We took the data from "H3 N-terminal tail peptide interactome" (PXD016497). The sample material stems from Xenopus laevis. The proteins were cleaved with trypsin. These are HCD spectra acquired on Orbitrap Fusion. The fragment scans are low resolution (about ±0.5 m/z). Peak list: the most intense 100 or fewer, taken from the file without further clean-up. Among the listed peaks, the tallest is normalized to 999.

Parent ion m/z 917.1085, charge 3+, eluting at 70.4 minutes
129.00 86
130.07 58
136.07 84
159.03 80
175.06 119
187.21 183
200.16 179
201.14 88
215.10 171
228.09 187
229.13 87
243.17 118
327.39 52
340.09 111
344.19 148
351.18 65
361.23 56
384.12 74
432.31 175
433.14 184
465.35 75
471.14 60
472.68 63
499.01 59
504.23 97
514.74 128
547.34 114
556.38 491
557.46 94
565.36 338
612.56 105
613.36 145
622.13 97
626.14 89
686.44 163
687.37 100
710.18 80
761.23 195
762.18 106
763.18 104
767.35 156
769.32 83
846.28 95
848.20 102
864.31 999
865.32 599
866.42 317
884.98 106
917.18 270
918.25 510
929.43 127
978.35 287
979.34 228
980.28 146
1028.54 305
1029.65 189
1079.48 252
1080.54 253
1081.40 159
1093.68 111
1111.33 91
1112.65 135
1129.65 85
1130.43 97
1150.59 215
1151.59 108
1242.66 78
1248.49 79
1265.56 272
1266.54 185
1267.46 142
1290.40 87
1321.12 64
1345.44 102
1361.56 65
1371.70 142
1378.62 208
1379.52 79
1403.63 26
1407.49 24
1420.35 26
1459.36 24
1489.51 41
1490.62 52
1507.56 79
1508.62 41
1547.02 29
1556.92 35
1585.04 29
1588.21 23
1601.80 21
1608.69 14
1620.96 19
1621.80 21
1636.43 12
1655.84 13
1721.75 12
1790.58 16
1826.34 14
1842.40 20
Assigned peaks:
175.06,y1 +R
361.23,y2 +W
432.31,y3 +A
547.34,y4 +D
710.18,y5 +Y
767.35,y6 +G
384.12,y6^2
864.31,y7 +P
978.35,y8 +N
1079.48,y9 +T
1150.59,y10 +A
1265.56,y11 +D
1378.62,y12 +I
1507.56,y13 +E
1721.75,y15 +TI
228.09,b2 +NI
504.23,b4 +M(ox)E
761.23,b6 +KE
929.43,b8 +PA
465.35,b8^2
1028.54,b9 +V
514.74,b9^2
1129.65,b10 +T
565.36,b10^2
1242.66,b11 +I
622.13,b11^2
1371.70,b12 +E
686.44,b12^2
344.19,y2-NH3
846.28,y7-H2O
1248.49,y11-NH3
1361.56,y12-NH3
1490.62,y13-NH3
556.38,b10-H2O^2
200.16,a2
136.07,Y immonium
159.03,W immonium
762.18,b6 iso1
865.32,y7 iso1
979.34,y8 iso1
1029.65,b9 iso1
1151.59,y10 iso1
1266.54,y11 iso1
1379.52,y12 iso1
1508.62,y13 iso1
Peptide candidates: {"NIM(ox)EKEPAVTIEIDATNPGYDAWR": 0.99}
Modified residues: oxidation on M3
Molecular formula: C120H185N31O41S
Bond coverage: 19 of 23